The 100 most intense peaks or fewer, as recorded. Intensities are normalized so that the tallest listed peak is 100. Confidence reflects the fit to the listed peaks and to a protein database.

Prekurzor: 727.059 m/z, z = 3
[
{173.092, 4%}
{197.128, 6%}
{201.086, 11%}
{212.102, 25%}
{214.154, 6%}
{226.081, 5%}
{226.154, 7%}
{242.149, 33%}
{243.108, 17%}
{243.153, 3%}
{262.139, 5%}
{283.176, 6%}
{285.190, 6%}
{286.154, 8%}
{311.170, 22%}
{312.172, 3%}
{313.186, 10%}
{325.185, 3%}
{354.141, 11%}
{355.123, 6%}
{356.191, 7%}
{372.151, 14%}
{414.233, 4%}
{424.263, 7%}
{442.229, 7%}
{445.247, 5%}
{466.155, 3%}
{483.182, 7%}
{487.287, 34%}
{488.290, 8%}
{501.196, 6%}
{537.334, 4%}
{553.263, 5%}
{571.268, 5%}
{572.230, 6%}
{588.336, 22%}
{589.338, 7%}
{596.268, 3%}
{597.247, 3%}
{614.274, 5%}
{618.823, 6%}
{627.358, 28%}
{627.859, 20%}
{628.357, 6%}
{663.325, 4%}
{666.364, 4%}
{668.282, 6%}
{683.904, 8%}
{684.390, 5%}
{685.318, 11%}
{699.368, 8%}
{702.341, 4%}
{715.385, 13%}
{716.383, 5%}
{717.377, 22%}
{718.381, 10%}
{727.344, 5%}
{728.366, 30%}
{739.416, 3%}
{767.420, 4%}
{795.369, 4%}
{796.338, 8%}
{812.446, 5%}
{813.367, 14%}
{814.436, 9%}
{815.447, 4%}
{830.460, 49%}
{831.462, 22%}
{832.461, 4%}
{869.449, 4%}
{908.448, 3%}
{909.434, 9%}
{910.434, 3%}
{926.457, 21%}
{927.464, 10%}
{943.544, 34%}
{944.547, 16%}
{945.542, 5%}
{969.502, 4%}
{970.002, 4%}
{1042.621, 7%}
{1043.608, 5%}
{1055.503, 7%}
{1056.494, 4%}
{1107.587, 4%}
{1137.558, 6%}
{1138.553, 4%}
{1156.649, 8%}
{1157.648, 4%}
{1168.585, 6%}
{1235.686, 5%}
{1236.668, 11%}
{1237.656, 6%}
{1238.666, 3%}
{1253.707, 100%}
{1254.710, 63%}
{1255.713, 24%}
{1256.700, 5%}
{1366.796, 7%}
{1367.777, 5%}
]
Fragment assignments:
mz,ion
262.14,y2
487.29,y4
588.34,y5
717.38,y6
830.46,y7
943.54,y8
1042.62,y9
1156.65,y10
1253.71,y11
627.36,y11^2
1366.80,y12
683.90,y12^2
969.50,y17^2
242.15,b3
313.19,b4
442.23,b5
571.27,b6
685.32,b7
813.37,b8
926.46,b9
1137.56,b11
286.15,y5-NH3^2
699.37,y6-H2O
812.45,y7-H2O
1235.69,y11-H2O
1236.67,y11-NH3
739.42,y13-NH3^2
553.26,b6-H2O
668.28,b7-NH3
795.37,b8-H2O
796.34,b8-NH3
908.45,b9-H2O
909.43,b9-NH3
214.15,a3
285.19,a4
414.23,a5
173.09,internal AE-CO
201.09,internal AE
212.10,internal PN
226.15,internal PK
243.11,internal NQ
311.17,internal PNV
325.19,internal IPN
354.14,internal ENQ-H2O
356.19,internal NQI
372.15,internal ENQ
501.20,internal EENQ
243.15,b3 isotope
312.17,internal PNV isotope
488.29,y4 isotope
589.34,y5 isotope
627.86,y11^2 isotope
628.36,y11^2 2nd isotope
718.38,y6 isotope
831.46,y7 isotope
832.46,y7 2nd isotope
910.43,b9-NH3 isotope
927.46,b9 isotope
944.55,y8 isotope
970.00,y17^2 isotope
1138.55,b11 isotope
1157.65,y10 isotope
1254.71,y11 isotope
1255.71,y11 2nd isotope
Best match: AGLAEENQIPNVILETPKDK (confidence 99%)
Chemical formula: C95H159N25O33; Theoretical neutral mass: 2178.1532 Da; Share of listed intensity explained: 80%; Source protein: Arginine--tRNA ligase (argS, A0ABN3ZG68)

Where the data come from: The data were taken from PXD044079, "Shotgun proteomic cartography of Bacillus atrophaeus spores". The sample analysed here came from Bacillus atrophaeus ATCC 9372. Recorded for this sample: strain: ATCC 9372; material: spores; extract: SDS-PAGE single band, trypsin digest. Digestion protease: trypsin. Spectra were acquired on Q Exactive HF.